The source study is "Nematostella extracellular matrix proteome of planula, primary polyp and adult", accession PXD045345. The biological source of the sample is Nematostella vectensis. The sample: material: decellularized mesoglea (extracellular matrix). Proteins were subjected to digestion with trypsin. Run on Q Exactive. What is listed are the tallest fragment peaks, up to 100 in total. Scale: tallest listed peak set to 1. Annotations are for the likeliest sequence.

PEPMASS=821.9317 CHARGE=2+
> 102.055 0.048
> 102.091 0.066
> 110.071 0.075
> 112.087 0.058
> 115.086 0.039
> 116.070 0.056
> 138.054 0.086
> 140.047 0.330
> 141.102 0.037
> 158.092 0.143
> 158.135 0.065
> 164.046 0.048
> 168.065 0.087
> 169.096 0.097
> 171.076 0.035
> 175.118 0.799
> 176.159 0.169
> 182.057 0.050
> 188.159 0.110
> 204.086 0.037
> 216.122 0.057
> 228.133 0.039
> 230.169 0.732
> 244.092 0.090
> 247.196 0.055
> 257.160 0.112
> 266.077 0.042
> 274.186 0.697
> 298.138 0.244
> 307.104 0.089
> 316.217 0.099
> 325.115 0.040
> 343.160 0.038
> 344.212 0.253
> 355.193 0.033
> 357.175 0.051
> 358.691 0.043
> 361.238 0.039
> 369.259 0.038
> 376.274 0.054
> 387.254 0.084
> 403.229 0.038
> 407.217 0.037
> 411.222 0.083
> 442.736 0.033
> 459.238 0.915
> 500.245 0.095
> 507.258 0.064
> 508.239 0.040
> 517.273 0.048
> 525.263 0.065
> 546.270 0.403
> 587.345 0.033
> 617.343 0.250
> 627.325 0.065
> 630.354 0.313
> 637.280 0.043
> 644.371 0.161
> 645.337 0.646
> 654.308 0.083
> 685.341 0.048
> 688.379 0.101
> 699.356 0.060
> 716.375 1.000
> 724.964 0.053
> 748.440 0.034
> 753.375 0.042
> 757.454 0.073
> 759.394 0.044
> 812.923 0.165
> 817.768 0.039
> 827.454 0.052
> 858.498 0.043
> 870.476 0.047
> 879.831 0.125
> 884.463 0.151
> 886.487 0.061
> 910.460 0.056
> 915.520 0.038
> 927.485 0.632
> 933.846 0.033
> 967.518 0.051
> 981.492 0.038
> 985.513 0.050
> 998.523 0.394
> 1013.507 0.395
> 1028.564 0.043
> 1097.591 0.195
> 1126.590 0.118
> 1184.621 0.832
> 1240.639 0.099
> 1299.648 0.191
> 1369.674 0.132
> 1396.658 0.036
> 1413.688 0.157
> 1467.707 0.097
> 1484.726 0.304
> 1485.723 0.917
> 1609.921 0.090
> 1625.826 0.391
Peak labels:
| m/z | ion |
|---|---|
| 175.118 | y1 |
| 274.186 | y2 |
| 403.229 | y3 |
| 517.273 | y4 |
| 630.354 | y5 |
| 759.394 | y6 |
| 927.485 | y8 |
| 998.523 | y9 |
| 1097.591 | y10 |
| 1184.621 | y11 |
| 1299.648 | y12 |
| 344.212 | b1 |
| 459.238 | b2 |
| 546.270 | b3 |
| 645.337 | b4 |
| 716.375 | b5 |
| 884.463 | b7 |
| 1013.507 | b8 |
| 1126.590 | b9 |
| 1240.639 | b10 |
| 1369.674 | b11 |
| 158.092 | y1-NH3 |
| 257.160 | y2-NH3 |
| 500.245 | y4-NH3 |
| 910.460 | y8-NH3 |
| 981.492 | y9-NH3 |
| 627.325 | b4-H2O |
| 316.217 | a1 |
| 617.343 | a4 |
| 688.379 | a5 |
| 985.513 | a8 |
| 812.923 | precursor-H2O²⁺ |
| 141.102 | AP-CO internal |
| 169.096 | AP internal |
| 228.133 | LN internal |
| 244.092 | NE internal |
| 298.138 | PAE internal |
| 343.160 | NEV internal |
| 355.193 | SVAP internal |
| 357.175 | ELN internal |
| 411.222 | PAEL internal |
| 525.263 | PAELN internal |
| 654.308 | PAELNE internal |
| 102.055 | imm E |
| 112.087 | imm R-NH3 |
| 230.169 | tag ion |
Candidate peptides:
  [TMT6plex]-NDSVAPAELNEVR, almost certain, 99%
Modifications: a TMT 6/10/11-plex tag on the N-terminus
Molecular formula: C66[13C]4H116N19[15N]O25
Calculated monoisotopic mass: 1641.8525 Da
Error: -2.2 ppm
Share of listed intensity explained: 69%
Cleavages seen: 11 of 12
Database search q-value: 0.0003
Protein match: 1-phosphatidylinositol 4-kinase (NEMVEDRAFT_v1g165173, A7S165)
Protein positions: 433-445
Organism: Nematostella vectensis
Neutral mass: 1641.849 Da
Order not shown by the fragments: P6-A7